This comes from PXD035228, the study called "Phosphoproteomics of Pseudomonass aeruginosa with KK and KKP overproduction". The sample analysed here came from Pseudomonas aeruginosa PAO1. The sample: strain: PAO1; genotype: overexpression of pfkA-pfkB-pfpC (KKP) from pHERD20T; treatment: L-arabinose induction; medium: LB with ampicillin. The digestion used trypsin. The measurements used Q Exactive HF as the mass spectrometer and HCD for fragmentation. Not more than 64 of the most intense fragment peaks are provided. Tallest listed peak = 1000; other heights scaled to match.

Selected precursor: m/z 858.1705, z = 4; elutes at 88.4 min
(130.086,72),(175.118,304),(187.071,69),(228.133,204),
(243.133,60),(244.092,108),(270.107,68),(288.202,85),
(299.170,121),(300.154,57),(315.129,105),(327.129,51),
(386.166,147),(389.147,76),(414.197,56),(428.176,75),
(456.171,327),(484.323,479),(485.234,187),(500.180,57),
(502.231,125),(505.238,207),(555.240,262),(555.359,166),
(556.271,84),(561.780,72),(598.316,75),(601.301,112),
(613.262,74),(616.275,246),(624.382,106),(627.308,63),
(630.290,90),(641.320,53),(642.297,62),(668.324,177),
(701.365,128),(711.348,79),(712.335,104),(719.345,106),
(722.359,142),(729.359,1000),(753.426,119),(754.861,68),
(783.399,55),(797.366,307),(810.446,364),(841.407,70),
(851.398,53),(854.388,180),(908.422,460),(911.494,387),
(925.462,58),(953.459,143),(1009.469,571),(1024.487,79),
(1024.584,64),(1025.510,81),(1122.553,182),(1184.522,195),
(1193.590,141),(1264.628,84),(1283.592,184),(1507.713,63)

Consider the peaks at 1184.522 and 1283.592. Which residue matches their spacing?
The step is 99.070; valine (V) has residue mass 99.068 and matches it.

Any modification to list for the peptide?
Yes, it has phosphorylation on S29.

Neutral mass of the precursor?
Using (m/z − 1.00728) × 4, the mass is 3428.653 Da.

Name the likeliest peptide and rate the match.
VQAGEMIPGDGEVIEGVAAVNEAAITGES[+79.9663]APVIR
Confidence: confident

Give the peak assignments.
y1 = 175.118, int. GE = 187.071, b2 = 228.133, int. IE = 243.133, int. NE = 244.092, int. PGD = 270.107, y2 = 288.202, b3 = 299.170, int. IEG = 300.154, int. NEA = 315.129, int. PGDG = 327.129, int. QAGE = 386.166, int. AGEM = 389.147, int. AVNE = 414.197, int. PGDGE = 456.171, y4 = 484.323, b5 = 485.234, y9++ = 505.238, int. PGDGEV = 555.240, y5 = 555.359, y10++ = 561.780, b6 = 616.275, y6-H3PO4 = 624.382, a7 = 701.365, b7-H2O = 711.348, b7-NH3 = 712.335, y6 = 722.359, b7 = 729.359, y7-H3PO4 = 753.426, y8-H3PO4 = 810.446, y7 = 851.398, y8 = 908.422, y9-H3PO4 = 911.494, y9 = 1009.469, y10-H3PO4 = 1024.584, y10 = 1122.553, b12 = 1184.522, y11 = 1193.590, y12 = 1264.628, b13 = 1283.592, y14 = 1507.713

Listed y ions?
y1, y2, y4, y5, y6, y7, y8, y9, y10, y11, y12 and y14.

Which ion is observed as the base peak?
m/z 729.359 represents b7, namely the first 7 residues (VQAGEMI), charge 1+.